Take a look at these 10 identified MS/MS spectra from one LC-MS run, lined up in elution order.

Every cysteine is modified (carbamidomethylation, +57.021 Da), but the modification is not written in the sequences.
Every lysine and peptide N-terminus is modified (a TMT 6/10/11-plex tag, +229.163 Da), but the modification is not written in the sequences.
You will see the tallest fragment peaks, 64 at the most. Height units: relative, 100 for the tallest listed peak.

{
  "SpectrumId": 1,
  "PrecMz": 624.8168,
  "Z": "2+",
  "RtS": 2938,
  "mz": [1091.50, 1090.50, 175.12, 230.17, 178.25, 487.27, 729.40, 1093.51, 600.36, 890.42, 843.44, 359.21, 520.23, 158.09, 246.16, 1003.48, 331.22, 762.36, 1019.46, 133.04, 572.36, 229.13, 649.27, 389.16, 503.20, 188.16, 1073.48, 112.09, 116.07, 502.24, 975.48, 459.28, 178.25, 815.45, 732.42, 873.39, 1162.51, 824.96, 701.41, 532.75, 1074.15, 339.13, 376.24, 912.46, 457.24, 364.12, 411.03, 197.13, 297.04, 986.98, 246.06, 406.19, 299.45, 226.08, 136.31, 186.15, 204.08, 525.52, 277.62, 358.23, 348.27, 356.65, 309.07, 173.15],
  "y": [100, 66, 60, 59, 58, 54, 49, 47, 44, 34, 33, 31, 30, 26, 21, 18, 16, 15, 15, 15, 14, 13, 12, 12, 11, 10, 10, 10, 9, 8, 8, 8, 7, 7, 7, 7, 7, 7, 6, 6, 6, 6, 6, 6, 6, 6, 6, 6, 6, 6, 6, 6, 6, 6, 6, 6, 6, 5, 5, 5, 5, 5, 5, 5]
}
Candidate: EQIENCAR (prob. 99%)
Protein: DEAD_2 domain protein (Dhaf_2947, B8FYP7)
Protein's organism: Desulfitobacterium hafniense
Stretches of unproven order: none
Peak annotations: 112.09 -> immonium R-NH3 | 133.04 -> immonium C(cam) | 158.09 -> y1-NH3+ | 175.12 -> y1+ | 229.13 -> y2-NH3+ | 230.17 -> cleaved tag | 246.16 -> y2+ | 331.22 -> a1+ | 359.21 -> b1+ | 389.16 -> y3-NH3+ | 406.19 -> y3+ | 459.28 -> a2+ | 487.27 -> b2+ | 503.20 -> y4-NH3+ | 520.23 -> y4+ | 572.36 -> a3+ | 600.36 -> b3+ | 649.27 -> y5+ | 701.41 -> a4+ | 729.40 -> b4+ | 762.36 -> y6+ | 815.45 -> a5+ | 843.44 -> b5+ | 873.39 -> y7-NH3+ | 890.42 -> y7+ | 975.48 -> a6+ | 1003.48 -> b6+

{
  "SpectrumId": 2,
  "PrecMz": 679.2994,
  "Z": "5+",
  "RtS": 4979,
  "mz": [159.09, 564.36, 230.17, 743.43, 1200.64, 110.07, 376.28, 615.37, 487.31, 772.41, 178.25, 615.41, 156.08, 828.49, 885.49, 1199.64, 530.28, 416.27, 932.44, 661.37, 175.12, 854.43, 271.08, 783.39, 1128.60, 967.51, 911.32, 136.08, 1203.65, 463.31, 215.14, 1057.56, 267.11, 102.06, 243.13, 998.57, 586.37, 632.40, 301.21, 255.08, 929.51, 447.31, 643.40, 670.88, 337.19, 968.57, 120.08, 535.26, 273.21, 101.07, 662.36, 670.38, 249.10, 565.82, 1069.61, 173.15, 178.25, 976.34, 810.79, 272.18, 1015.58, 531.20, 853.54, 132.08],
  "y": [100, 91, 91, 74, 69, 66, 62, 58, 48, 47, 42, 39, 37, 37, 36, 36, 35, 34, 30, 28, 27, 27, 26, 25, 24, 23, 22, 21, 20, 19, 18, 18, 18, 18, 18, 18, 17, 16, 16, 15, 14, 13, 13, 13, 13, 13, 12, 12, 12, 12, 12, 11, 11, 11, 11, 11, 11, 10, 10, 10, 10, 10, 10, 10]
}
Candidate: SVAQQWLEGTLEDSGDSCHEHEHSCQH (prob. 90%)
Protein: Dinitrogenase iron-molybdenum cofactor biosynthesis protein (Dhaf_0222, B8G0M1)
Protein's organism: Desulfitobacterium hafniense
Stretches of unproven order: S1-V2, L7-E12, D13-H23, S24-Q26
Peak annotations: 101.07 -> immonium Q | 102.06 -> immonium E | 110.07 -> immonium H | 156.08 -> y1+ | 159.09 -> immonium W | 230.17 -> cleaved tag | 267.11 -> y2-NH3+ | 416.27 -> b2+ | 487.31 -> b3+ | 531.20 -> y4+ | 615.37 -> b4+ | 743.43 -> b5+ | 911.32 -> y15++ | 929.51 -> b6+

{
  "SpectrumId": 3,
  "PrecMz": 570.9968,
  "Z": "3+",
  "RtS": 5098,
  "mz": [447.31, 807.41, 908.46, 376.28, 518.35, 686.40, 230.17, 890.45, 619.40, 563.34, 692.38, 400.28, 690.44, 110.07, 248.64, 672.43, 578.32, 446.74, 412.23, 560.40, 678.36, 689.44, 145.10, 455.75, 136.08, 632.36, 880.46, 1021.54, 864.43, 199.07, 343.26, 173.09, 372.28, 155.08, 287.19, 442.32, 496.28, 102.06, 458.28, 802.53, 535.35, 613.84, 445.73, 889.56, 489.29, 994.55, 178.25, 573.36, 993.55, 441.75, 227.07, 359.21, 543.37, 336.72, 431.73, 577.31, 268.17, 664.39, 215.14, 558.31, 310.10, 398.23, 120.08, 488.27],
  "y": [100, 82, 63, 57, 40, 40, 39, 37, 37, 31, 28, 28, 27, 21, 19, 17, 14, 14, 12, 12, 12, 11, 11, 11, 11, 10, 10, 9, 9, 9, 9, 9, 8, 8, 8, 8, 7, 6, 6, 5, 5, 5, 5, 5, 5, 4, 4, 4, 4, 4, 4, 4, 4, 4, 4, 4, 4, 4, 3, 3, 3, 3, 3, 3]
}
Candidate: GIYEDTLATAAK (prob. 99%)
Protein: Rqc2 homolog RqcH (rqcH, B8FSE3)
Protein's organism: Desulfitobacterium hafniense
Stretches of unproven order: none
Peak annotations: 102.06 -> immonium E | 136.08 -> immonium Y | 145.10 -> internal AT-CO | 155.08 -> internal AT-H2O | 173.09 -> internal AT | 215.14 -> internal TL | 230.17 -> cleaved tag | 287.19 -> b1+ | 336.72 -> y5-H2O++ | 372.28 -> a2+ | 376.28 -> y1+ | 400.28 -> b2+ | 447.31 -> y2+ | 518.35 -> y3+ | 535.35 -> a3+ | 563.34 -> b3+ | 619.40 -> y4+ | 664.39 -> a4+ | 672.43 -> y5-H2O+ | 690.44 -> y5+ | 692.38 -> b4+ | 807.41 -> b5+ | 880.46 -> a6+ | 890.45 -> b6-H2O+ | 908.46 -> b6+ | 993.55 -> a7+ | 994.55 -> a7+ isotope | 1021.54 -> b7+

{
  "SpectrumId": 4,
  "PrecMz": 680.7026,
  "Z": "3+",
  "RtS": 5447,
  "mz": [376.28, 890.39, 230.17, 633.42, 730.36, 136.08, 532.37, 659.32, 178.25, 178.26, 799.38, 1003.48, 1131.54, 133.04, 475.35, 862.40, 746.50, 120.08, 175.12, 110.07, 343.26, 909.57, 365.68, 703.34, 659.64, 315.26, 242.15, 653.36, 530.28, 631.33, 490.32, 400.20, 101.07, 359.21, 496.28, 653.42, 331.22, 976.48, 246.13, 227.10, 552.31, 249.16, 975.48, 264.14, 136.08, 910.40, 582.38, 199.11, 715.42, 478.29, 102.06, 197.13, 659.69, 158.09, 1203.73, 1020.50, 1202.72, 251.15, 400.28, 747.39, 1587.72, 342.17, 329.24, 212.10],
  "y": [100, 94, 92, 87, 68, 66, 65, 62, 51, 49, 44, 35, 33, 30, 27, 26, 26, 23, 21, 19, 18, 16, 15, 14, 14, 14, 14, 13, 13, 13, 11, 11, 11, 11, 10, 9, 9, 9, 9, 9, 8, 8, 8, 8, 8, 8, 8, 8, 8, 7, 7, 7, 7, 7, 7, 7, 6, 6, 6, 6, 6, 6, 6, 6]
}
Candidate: ENGEACIQYLTGVK (prob. 99%)
Protein: Tetratricopeptide repeat protein (Dhaf_3013, B8FYW3)
Protein's organism: Desulfitobacterium hafniense
Stretches of unproven order: N2-G3
Peak annotations: 101.07 -> immonium Q | 102.06 -> immonium E | 133.04 -> immonium C(cam) | 136.08 -> immonium Y | 230.17 -> cleaved tag | 242.15 -> internal IQ | 331.22 -> a1+ | 359.21 -> b1+ | 376.28 -> y1+ | 475.35 -> y2+ | 530.28 -> b3+ | 532.37 -> y3+ | 631.33 -> a4+ | 633.42 -> y4+ | 659.32 -> b4+ | 730.36 -> b5+ | 746.50 -> y5+ | 862.40 -> a6+ | 890.39 -> b6+ | 909.57 -> y6+ | 975.48 -> a7+ | 976.48 -> a7+ isotope | 1003.48 -> b7+ | 1131.54 -> b8+

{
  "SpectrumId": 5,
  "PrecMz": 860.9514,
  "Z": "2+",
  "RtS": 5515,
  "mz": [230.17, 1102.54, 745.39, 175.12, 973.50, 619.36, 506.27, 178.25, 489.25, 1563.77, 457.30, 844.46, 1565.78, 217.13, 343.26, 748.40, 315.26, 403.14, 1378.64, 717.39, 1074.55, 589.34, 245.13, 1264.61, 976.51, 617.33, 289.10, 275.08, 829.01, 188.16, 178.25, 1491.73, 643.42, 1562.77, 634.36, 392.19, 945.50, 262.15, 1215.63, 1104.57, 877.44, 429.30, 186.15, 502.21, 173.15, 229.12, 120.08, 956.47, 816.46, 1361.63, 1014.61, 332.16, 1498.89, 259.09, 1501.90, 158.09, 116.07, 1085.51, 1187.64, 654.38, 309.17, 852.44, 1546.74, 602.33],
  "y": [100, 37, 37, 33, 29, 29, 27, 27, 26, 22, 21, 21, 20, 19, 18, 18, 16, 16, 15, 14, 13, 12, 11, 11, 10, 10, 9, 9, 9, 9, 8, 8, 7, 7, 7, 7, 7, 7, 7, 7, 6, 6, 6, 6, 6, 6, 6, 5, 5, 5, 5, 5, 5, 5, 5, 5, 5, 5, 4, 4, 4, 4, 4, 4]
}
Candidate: LNCQVEELPFSR (prob. 99%)
Protein: FAD dependent oxidoreductase (Dhaf_3145, B8G1B5)
Protein's organism: Desulfitobacterium hafniense
Stretches of unproven order: P9-F10
Peak annotations: 120.08 -> immonium F | 158.09 -> y1-NH3+ | 175.12 -> y1+ | 229.12 -> internal VE | 230.17 -> cleaved tag | 245.13 -> y2-NH3+ | 259.09 -> internal EE | 262.15 -> y2+ | 275.08 -> internal NC | 289.10 -> internal CQ | 315.26 -> a1+ | 332.16 -> internal PFS | 343.26 -> b1+ | 392.19 -> y3-NH3+ | 403.14 -> internal NCQ | 429.30 -> a2+ | 457.30 -> b2+ | 489.25 -> y4-NH3+ | 502.21 -> internal NCQV | 506.27 -> y4+ | 589.34 -> a3+ | 602.33 -> y5-NH3+ | 617.33 -> b3+ | 619.36 -> y5+ | 717.39 -> a4+ | 745.39 -> b4+ | 748.40 -> y6+ | 816.46 -> a5+ | 844.46 -> b5+ | 852.44 -> p-NH3++ | 877.44 -> y7+ | 945.50 -> a6+ | 956.47 -> b6-NH3+ | 973.50 -> b6+ | 976.51 -> y8+ | 1074.55 -> a7+ | 1085.51 -> b7-NH3+ | 1102.54 -> b7+ | 1104.57 -> y9+ | 1187.64 -> a8+ | 1215.63 -> b8+ | 1264.61 -> y10+ | 1361.63 -> y11-NH3+ | 1378.64 -> y11+

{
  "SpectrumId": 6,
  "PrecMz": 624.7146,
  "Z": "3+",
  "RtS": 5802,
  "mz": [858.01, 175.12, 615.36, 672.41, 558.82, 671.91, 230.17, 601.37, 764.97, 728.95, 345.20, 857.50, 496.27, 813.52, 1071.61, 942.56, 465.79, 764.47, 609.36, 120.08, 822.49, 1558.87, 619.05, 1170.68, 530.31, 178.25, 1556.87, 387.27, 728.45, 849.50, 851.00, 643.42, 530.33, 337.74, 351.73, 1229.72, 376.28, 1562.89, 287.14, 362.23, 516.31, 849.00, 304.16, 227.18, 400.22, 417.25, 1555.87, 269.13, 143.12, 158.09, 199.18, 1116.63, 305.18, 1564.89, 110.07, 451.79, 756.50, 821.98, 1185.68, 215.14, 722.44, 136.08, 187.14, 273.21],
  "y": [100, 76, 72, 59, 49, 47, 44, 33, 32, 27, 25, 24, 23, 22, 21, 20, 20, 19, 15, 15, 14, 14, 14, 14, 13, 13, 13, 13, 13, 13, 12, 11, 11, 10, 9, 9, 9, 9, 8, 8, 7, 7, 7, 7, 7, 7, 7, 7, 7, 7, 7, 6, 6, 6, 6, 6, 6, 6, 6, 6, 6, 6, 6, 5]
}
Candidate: DKVEEGLILLER (prob. 99%)
Protein: ATP-dependent helicase/nuclease subunit A (addA, B8FXD7)
Protein's organism: Desulfitobacterium hafniense
Stretches of unproven order: none
Peak annotations: 158.09 -> y1-NH3+ | 175.12 -> y1+ | 199.18 -> internal LI-CO | 227.18 -> internal LI | 230.17 -> cleaved tag | 287.14 -> y2-NH3+ | 304.16 -> y2+ | 345.20 -> b1+ | 351.73 -> b2++ | 400.22 -> y3-NH3+ | 417.25 -> y3+ | 465.79 -> b4++ | 530.31 -> b5++ | 530.33 -> y4+ | 558.82 -> b6++ | 615.36 -> b7++ | 643.42 -> y5+ | 671.91 -> b8++ | 672.41 -> b8++ isotope | 728.45 -> b9++ | 756.50 -> y6+ | 764.47 -> y11++ | 764.97 -> y11++ isotope | 813.52 -> y7+ | 942.56 -> y8+ | 1071.61 -> y9+ | 1116.63 -> b6+ | 1170.68 -> y10+ | 1229.72 -> b7+

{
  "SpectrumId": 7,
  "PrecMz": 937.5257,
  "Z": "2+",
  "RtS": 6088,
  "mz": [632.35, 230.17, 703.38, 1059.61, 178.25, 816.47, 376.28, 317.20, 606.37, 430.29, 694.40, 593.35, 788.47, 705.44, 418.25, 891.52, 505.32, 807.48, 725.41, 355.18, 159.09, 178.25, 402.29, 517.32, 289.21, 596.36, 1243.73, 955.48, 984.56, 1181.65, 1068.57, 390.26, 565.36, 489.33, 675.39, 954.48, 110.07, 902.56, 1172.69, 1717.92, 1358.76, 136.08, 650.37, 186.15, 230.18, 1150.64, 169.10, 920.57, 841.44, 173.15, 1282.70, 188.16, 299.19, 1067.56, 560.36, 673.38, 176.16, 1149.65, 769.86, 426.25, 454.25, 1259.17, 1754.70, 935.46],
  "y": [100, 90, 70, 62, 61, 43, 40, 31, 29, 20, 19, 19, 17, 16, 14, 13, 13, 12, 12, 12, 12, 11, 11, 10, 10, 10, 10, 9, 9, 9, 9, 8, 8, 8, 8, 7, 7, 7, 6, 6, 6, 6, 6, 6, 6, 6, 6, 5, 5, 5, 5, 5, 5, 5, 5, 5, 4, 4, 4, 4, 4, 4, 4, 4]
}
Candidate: SLYTLINDEGYK (prob. 99%)
Protein: Polypeptide-transport-associated domain protein FtsQ-type (Dhaf_4059, B8FT53)
Protein's organism: Desulfitobacterium hafniense
Stretches of unproven order: N7-D8, G10-Y11
Peak annotations: 136.08 -> immonium Y | 230.17 -> cleaved tag | 289.21 -> a1+ | 317.20 -> b1+ | 376.28 -> y1+ | 402.29 -> a2+ | 430.29 -> b2+ | 565.36 -> a3+ | 593.35 -> b3+ | 596.36 -> y3+ | 632.35 -> y9-H2O++ | 694.40 -> b4+ | 725.41 -> y4+ | 807.48 -> b5+ | 902.56 -> b6-H2O+ | 920.57 -> b6+ | 954.48 -> y6+ | 1067.56 -> y7+ | 1149.65 -> b8+

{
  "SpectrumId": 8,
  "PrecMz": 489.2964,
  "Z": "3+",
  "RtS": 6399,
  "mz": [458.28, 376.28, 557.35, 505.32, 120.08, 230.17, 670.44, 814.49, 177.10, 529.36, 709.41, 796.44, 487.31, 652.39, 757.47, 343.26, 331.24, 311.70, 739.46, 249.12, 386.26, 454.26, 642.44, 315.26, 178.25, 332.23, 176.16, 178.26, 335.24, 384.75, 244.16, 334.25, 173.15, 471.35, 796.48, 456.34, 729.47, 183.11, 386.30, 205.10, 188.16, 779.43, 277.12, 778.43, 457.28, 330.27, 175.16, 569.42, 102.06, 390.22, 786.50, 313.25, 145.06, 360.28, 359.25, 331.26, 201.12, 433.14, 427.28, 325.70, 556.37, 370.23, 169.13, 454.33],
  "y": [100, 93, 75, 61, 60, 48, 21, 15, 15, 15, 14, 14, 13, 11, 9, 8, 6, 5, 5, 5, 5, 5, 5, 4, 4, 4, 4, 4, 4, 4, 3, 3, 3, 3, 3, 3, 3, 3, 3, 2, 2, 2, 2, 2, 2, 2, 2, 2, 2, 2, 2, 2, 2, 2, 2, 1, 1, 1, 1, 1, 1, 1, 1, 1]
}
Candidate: LDVLSGFEK (prob. 99%)
Protein: Adenylosuccinate synthetase (purA, B8G0I5)
Protein's organism: Desulfitobacterium hafniense
Stretches of unproven order: none
Peak annotations: 102.06 -> immonium E | 120.08 -> immonium F | 145.06 -> internal SG | 177.10 -> internal GF-CO | 183.11 -> internal LS-H2O | 201.12 -> internal LS | 205.10 -> internal GF | 230.17 -> cleaved tag | 244.16 -> y2-H2O++ | 249.12 -> internal FE-CO | 277.12 -> internal FE | 315.26 -> a1+ | 343.26 -> b1+ | 359.25 -> y1-NH3+ | 376.28 -> y1+ | 458.28 -> b2+ | 487.31 -> y2-H2O+ | 505.32 -> y2+ | 529.36 -> a3+ | 557.35 -> b3+ | 642.44 -> a4+ | 652.39 -> y3+ | 670.44 -> b4+ | 709.41 -> y4+ | 729.47 -> a5+ | 739.46 -> b5-H2O+ | 757.47 -> b5+ | 778.43 -> y5-H2O+ | 779.43 -> y5-H2O+ isotope | 786.50 -> a6+ | 796.44 -> y5+ | 796.48 -> b6-H2O+ | 814.49 -> b6+

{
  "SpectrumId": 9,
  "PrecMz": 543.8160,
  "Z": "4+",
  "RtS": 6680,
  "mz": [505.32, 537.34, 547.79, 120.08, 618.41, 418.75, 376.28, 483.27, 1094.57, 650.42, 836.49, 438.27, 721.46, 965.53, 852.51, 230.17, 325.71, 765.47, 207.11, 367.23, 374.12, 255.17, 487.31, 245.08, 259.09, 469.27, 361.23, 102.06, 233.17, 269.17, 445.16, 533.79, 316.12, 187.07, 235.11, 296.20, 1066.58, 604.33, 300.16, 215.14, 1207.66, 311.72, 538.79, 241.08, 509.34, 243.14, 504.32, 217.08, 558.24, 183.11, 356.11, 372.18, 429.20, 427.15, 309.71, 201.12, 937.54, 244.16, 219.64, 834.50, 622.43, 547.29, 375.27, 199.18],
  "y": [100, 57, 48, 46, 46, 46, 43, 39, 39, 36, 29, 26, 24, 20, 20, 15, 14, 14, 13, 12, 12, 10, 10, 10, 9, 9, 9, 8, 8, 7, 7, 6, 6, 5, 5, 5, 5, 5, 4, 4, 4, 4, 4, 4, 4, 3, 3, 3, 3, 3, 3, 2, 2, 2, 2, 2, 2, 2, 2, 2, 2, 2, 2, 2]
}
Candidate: HAVIADEELLSFIEK (prob. 99%)
Protein: 3-dehydroquinate synthase (aroB, B8FQ90)
Protein's organism: Desulfitobacterium hafniense
Stretches of unproven order: none
Peak annotations: 102.06 -> immonium E | 120.08 -> immonium F | 183.11 -> internal LS-H2O | 187.07 -> internal AD | 201.12 -> internal LS | 207.11 -> internal SF-CO | 215.14 -> internal EL-CO | 217.08 -> internal DE-CO | 219.64 -> b2++ | 230.17 -> cleaved tag | 235.11 -> internal SF | 241.08 -> internal EE-H2O | 243.14 -> internal EL | 244.16 -> y2-H2O++ | 245.08 -> internal DE | 259.09 -> internal EE | 269.17 -> b3++ | 300.16 -> internal IAD | 309.71 -> y3++ | 316.12 -> internal ADE | 325.71 -> b4++ | 356.11 -> internal DEE-H2O | 361.23 -> b5++ | 367.23 -> b1+ | 372.18 -> internal EEL | 374.12 -> internal DEE | 376.28 -> y1+ | 418.75 -> b6++ | 429.20 -> internal IADE | 438.27 -> b2+ | 445.16 -> internal ADEE | 483.27 -> b7++ | 487.31 -> y2-H2O+ | 505.32 -> y2+ | 509.34 -> a3+ | 537.34 -> b3+ | 538.79 -> b8-H2O++ | 547.79 -> b8++ | 604.33 -> b9++ | 618.41 -> y3+ | 622.43 -> a4+ | 650.42 -> b4+ | 721.46 -> b5+ | 765.47 -> y4+ | 834.50 -> y5-H2O+ | 836.49 -> b6+ | 852.51 -> y5+ | 937.54 -> a7+ | 965.53 -> b7+ | 1066.58 -> a8+ | 1094.57 -> b8+ | 1207.66 -> b9+

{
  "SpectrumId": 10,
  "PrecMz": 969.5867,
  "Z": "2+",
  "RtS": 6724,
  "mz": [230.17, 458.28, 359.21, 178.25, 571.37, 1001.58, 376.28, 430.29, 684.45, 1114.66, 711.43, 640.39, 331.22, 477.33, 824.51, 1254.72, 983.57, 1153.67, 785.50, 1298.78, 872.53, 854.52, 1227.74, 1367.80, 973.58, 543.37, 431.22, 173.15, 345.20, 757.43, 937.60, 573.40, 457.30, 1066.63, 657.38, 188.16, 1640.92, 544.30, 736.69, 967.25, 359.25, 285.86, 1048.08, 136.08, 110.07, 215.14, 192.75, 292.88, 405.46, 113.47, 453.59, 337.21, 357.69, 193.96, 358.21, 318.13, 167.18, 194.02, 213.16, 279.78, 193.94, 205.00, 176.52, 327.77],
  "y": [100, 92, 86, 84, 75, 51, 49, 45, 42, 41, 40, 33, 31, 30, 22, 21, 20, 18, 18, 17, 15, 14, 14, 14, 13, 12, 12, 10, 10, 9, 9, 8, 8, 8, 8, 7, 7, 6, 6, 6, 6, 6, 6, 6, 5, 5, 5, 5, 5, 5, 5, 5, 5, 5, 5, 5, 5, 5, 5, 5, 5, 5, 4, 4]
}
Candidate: EVILTSELIAYTK (prob. 99%)
Protein: Outer membrane efflux protein (Dhaf_4479, B8FWI2)
Protein's organism: Desulfitobacterium hafniense
Stretches of unproven order: none
Peak annotations: 136.08 -> immonium Y | 213.16 -> internal VI | 215.14 -> internal LT | 230.17 -> cleaved tag | 318.13 -> internal TSE | 331.22 -> a1+ | 359.21 -> b1+ | 359.25 -> y1-NH3+ | 376.28 -> y1+ | 430.29 -> a2+ | 431.22 -> internal LTSE | 458.28 -> b2+ | 477.33 -> y2+ | 543.37 -> a3+ | 571.37 -> b3+ | 640.39 -> y3+ | 684.45 -> b4+ | 711.43 -> y4+ | 785.50 -> b5+ | 824.51 -> y5+ | 854.52 -> b6-H2O+ | 872.53 -> b6+ | 937.60 -> y6+ | 973.58 -> a7+ | 983.57 -> b7-H2O+ | 1001.58 -> b7+ | 1066.63 -> y7+ | 1114.66 -> b8+ | 1153.67 -> y8+ | 1227.74 -> b9+ | 1254.72 -> y9+ | 1298.78 -> b10+ | 1367.80 -> y10+

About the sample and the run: The sample was prepared from Desulfitobacterium hafniense DCB-2. Experimental condition: strain: DCB-2; material: cells; extract: OFF-Gel peptide fraction; fraction: 02. The protease here was trypsin. Fragmentation by HCD; spectra measured on Orbitrap Fusion Lumos.